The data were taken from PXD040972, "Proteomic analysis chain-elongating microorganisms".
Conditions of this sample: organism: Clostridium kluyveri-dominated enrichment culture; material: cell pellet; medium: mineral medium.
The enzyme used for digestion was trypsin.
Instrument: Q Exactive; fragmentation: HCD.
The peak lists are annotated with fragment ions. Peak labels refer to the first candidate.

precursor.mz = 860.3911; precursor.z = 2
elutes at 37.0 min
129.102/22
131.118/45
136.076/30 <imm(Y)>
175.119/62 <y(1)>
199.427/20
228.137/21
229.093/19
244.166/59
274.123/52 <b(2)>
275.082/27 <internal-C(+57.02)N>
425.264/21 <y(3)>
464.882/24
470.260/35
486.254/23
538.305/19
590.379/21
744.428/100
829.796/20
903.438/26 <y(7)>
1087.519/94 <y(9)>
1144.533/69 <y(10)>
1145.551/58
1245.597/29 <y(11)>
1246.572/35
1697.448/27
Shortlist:
1. LC(+57.02)NSTGPSGYEEHIR - 99%
PTMs: carbamidomethylation on C2 | Elemental formula: C71H110N22O26S | Explained intensity: 43% | Bonds covered: 7 of 14 | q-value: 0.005 | Observed mass: 1718.768 Da